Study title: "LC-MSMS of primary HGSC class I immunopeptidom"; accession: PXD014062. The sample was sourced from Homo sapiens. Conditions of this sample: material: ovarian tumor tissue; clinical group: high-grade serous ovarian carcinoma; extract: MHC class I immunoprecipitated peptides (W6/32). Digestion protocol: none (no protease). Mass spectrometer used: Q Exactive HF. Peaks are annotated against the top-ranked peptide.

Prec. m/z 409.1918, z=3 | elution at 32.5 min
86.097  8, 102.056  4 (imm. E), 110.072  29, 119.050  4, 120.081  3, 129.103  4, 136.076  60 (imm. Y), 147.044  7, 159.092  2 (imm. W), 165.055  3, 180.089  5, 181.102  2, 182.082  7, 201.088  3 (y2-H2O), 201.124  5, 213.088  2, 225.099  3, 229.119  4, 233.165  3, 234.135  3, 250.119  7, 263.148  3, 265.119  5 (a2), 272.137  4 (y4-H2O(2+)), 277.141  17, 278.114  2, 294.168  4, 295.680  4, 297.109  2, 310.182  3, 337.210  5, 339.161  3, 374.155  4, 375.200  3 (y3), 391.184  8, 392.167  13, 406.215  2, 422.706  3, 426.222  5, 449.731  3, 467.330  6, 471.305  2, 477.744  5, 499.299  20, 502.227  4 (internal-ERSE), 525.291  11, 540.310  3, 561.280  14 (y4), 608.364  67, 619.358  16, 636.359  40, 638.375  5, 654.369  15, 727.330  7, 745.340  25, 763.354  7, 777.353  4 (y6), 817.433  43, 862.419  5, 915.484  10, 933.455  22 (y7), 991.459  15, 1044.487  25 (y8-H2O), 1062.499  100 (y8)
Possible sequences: {"YERSEWREA": "99%"}
Modifications: none; Bonds covered: 5 of 8; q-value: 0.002; Protein's organism: Homo sapiens; Neutral mass: 1224.554 Da; Stretches of unproven order: S4-E5, R7-A9